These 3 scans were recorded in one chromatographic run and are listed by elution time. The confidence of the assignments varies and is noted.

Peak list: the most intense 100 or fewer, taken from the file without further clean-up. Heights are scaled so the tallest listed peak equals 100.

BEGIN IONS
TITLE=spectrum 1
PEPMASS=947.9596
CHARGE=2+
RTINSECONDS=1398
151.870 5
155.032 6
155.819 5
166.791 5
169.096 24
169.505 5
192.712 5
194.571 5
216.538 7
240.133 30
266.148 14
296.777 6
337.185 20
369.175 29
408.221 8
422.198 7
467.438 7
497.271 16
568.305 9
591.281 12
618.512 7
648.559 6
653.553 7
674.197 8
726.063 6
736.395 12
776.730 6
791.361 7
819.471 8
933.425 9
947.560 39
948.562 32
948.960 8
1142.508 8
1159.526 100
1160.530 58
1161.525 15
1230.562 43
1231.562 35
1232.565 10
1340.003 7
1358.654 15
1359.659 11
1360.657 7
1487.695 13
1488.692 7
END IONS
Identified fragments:
b2+ 169.096
internal APA 240.133
b3+ 266.148
b4+ 337.185
internal PAAE 369.175
b5+ 408.221
internal PAAEK 497.271
internal PAAEKA 568.305
y6+ 591.281
b8+ 736.395
y8+ 791.361
y10+ 933.425
y12-NH3+ 1142.508
y12+ 1159.526
y12+ M+1 1160.530
y12+ M+2 1161.525
y13+ 1230.562
y13+ M+1 1231.562
y13+ M+2 1232.565
y14+ 1358.654
y14+ M+1 1359.659
y14+ M+2 1360.657
y15+ 1487.695
y15+ M+1 1488.692
What it could be:
1. [Delta:H(2)C(2)]-AAPAAEKAPEAAAETSNGGR (85%)
Calculated monoisotopic mass: 1893.9181 Da | Protein's organism: Flavobacterium johnsoniae

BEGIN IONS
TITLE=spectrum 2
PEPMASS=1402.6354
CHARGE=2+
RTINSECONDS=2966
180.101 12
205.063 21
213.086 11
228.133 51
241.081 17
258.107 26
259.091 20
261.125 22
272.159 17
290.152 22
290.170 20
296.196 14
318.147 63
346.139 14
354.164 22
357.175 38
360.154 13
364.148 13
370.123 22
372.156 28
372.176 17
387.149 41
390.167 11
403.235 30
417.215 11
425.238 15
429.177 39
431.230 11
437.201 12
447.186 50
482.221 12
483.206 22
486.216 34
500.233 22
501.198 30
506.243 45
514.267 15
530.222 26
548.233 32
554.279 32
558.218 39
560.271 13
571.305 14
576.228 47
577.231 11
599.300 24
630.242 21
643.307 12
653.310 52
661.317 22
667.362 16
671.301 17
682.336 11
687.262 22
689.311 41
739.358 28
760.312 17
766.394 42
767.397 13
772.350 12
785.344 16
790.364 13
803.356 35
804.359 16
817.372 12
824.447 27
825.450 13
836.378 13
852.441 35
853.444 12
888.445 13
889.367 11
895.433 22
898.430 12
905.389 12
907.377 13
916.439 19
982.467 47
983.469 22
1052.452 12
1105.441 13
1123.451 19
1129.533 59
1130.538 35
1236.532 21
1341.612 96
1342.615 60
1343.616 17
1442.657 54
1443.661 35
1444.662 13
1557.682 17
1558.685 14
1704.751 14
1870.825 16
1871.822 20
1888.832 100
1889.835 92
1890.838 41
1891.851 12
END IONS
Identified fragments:
b2+ 228.133
y2-H2O+ 272.159
y2+ 290.170
internal LM[Oxidation]G 318.147
internal FDT-H2O 346.139
internal EEL-H2O 354.164
b3+ 357.175
internal PDF 360.154
internal FDT 364.148
internal ELM[Oxidation]-H2O 372.156
internal EEL 372.176
internal QEE 387.149
internal ELM[Oxidation] 390.167
internal LM[Oxidation]GI 431.230
internal ELM[Oxidation]G 447.186
b4+ 486.216
internal QEEL 500.233
y4+ 506.243
internal PSFDT 548.233
a5+ 571.305
internal PDFSE 576.228
internal PDFSE M+1 577.231
b5+ 599.300
y5+ 653.310
b6-CH4SO+ 682.336
internal PDFSEL 689.311
b7-CH4SO+ 739.358
y6+ 766.394
y6+ M+1 767.397
b7-H2O+ 785.344
b7+ 803.356
b7+ M+1 804.359
b8-CH4SO+ 852.441
b8-CH4SO+ M+1 853.444
a8+ 888.445
y7+ 895.433
b8-H2O+ 898.430
b8+ 916.439
y8+ 982.467
y8+ M+1 983.469
y9+ 1129.533
y9+ M+1 1130.538
y11+ 1341.612
y11+ M+1 1342.615
y11+ M+2 1343.616
y12+ 1442.657
y12+ M+1 1443.661
y12+ M+2 1444.662
y13+ 1557.682
y13+ M+1 1558.685
y14+ 1704.751
y16-H2O+ 1870.825
y16-H2O+ M+1 1871.822
y16+ 1888.832
y16+ M+1 1889.835
y16+ M+2 1890.838
y16+ M+3 1891.851
What it could be:
1. VQEELM[Oxidation]GIPSFDTPDFSELFSEE[Methyl]K (90%)
Chemical formula: C125H186N26O45S | Calculated monoisotopic mass: 2803.2786 Da | Protein's organism: Flavobacterium johnsoniae

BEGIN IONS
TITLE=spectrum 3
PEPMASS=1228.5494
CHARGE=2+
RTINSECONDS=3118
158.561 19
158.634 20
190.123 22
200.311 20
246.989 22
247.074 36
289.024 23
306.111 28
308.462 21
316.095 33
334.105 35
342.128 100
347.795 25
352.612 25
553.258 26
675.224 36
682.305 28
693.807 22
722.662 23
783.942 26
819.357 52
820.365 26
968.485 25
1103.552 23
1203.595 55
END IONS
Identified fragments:
b2+ 247.074
a3+ 306.111
b3-H2O+ 316.095
b3+ 334.105
internal PED 342.128
y5+ 553.258
b6+ 675.224
y6+ 682.305
y7+ 819.357
y7+ M+1 820.365
y11+ 1203.595
What it could be:
1. [Acetyl]-M[Oxidation]GSPEDFGNFITAVIHEGSFDK (40%)

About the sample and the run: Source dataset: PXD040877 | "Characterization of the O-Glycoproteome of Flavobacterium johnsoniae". Species sampled: Flavobacterium johnsoniae UW101. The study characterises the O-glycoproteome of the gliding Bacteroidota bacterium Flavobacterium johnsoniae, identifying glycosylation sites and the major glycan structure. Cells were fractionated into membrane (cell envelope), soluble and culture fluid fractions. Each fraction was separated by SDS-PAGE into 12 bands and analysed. Cells fractionated into membrane, soluble and culture fluid; SDS-PAGE, 12 gel bands excised, in-gel trypsin digestion; label-free LC-MS/MS on Orbitrap Fusion Lumos. Recorded for this sample: strain: UW101; material: soluble fraction; extract: SDS-PAGE gel bands, trypsin digest. Digested with trypsin. Instrument | Orbitrap Fusion Lumos.